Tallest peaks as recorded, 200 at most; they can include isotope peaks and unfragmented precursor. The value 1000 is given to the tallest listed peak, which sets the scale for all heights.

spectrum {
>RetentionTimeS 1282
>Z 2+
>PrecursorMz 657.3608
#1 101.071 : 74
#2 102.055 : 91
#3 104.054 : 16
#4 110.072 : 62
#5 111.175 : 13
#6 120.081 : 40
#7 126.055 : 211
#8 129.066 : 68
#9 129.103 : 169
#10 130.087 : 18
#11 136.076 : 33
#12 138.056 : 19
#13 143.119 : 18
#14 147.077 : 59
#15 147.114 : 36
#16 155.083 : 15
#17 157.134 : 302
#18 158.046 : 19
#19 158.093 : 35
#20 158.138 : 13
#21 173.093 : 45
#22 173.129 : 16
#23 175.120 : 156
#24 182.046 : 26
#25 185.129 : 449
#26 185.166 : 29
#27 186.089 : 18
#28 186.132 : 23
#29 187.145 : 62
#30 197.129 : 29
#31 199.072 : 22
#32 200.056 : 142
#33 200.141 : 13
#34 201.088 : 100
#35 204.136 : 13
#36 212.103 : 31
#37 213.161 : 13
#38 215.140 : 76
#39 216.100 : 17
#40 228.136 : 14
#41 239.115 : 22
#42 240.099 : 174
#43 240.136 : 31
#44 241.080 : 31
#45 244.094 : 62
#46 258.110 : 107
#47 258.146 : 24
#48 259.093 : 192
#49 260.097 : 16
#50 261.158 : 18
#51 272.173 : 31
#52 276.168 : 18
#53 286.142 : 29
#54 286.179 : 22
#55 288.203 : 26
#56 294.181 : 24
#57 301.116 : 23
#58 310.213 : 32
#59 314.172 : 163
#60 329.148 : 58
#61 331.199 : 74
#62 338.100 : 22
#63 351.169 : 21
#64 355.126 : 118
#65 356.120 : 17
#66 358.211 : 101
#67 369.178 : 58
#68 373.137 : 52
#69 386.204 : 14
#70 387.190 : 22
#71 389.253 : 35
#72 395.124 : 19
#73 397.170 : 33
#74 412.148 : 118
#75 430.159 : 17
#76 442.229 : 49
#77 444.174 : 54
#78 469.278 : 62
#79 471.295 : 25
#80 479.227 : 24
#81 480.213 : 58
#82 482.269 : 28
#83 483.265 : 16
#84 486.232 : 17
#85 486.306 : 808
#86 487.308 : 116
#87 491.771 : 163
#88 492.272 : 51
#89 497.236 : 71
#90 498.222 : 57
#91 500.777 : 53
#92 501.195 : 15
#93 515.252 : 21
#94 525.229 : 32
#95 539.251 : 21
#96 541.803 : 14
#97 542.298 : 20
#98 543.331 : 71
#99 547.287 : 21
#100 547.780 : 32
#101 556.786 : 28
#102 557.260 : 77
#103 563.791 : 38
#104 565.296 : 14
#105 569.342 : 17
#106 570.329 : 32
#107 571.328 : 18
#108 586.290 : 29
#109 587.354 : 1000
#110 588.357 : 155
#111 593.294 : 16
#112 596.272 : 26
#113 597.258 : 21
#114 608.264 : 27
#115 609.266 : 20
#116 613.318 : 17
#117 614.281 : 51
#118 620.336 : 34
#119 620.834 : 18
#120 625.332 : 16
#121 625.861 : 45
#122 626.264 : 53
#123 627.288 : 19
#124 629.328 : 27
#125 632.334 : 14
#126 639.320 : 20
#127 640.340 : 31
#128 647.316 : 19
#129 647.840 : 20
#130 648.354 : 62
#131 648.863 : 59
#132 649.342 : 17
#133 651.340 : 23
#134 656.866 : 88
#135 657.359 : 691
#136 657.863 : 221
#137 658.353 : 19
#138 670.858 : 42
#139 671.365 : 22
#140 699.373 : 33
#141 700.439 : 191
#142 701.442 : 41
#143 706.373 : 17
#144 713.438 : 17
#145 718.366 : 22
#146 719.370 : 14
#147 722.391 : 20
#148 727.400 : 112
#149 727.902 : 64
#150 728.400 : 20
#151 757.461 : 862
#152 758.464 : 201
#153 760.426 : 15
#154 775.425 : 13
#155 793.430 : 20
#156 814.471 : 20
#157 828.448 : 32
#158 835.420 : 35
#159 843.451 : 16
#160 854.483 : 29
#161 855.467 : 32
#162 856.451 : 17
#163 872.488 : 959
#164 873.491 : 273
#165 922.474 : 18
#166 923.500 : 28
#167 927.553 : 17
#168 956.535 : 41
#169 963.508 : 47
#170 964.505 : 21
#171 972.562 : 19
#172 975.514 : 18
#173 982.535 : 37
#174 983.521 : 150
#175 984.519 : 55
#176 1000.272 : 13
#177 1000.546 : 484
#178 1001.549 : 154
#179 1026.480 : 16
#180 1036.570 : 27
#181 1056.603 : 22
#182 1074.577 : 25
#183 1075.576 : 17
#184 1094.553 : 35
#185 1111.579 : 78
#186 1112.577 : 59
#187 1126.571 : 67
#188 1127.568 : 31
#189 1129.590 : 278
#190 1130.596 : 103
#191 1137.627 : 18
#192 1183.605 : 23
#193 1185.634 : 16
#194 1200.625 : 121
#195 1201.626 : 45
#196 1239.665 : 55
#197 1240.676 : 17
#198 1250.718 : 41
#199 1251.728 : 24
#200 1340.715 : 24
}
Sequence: LAEQDGITPTLR (prob. 0.99)
Modifications: none; Elemental formula: C56H96N16O20; Calculated monoisotopic mass: 1312.6987 Da; Bonds covered: 11 of 11; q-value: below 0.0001; Measured neutral mass: 1312.707 Da
Fragment matches: 101.071 is immonium Q | 102.055 is immonium E | 157.134 is a2 | 158.093 is y1-NH3 | 158.138 is a2 isotope | 173.093 is internal AE-CO | 175.120 is y1 | 185.129 is b2 | 186.132 is b2 isotope | 187.145 is internal IT-CO | 197.129 is internal IT-H2O | 201.088 is internal AE | 215.140 is internal IT | 216.100 is internal QD-CO | 240.099 is internal EQ-H2O | 244.094 is internal QD | 258.110 is internal EQ | 286.142 is internal DGI | 286.179 is a3 | 288.203 is y2 | 301.116 is internal QDG | 314.172 is b3 | 329.148 is internal AEQ | 355.126 is internal EQD-H2O | 373.137 is internal EQD | 387.190 is internal DGIT | 389.253 is y3 | 430.159 is internal EQDG | 442.229 is b4 | 444.174 is internal AEQD | 469.278 is y4-NH3 | 486.306 is y4 | 487.308 is y4 isotope | 491.771 is y9-H2O++ | 492.272 is y9-H2O++ isotope | 500.777 is y9++ | 539.251 is b5-H2O | 556.786 is y10-NH3++ | 557.260 is b5 | 565.296 is y10++ | 569.342 is y5-H2O | 570.329 is y5-NH3 | 571.328 is y5-NH3 isotope | 586.290 is a6 | 587.354 is y5 | 588.357 is y5 isotope | 596.272 is b6-H2O | 597.258 is b6-NH3 | 614.281 is b6 | 648.354 is prec-H2O++ | 657.359 is prec++ | 657.863 is prec++ isotope | 700.439 is y6 | 701.442 is y6 isotope | 757.461 is y7 | 758.464 is y7 isotope | 854.483 is y8-H2O | 855.467 is y8-NH3 | 872.488 is y8 | 873.491 is y8 isotope | 982.535 is y9-H2O | 983.521 is y9-NH3 | 984.519 is y9-NH3 isotope | 1000.546 is y9 | 1001.549 is y9 isotope | 1111.579 is y10-H2O | 1112.577 is y10-H2O isotope | 1129.590 is y10 | 1130.596 is y10 isotope | 1183.605 is y11-NH3 | 1200.625 is y11 | 1201.626 is y11 isotope

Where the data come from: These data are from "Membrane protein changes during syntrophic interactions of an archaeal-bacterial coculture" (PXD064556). Species listed for the study: Nitratidesulfovibrio vulgaris str. Hildenborough and Methanococcus maripaludis S2. Protease: trypsin. For these measurements the instrument was Orbitrap Exploris 480 and fragmentation was done by HCD.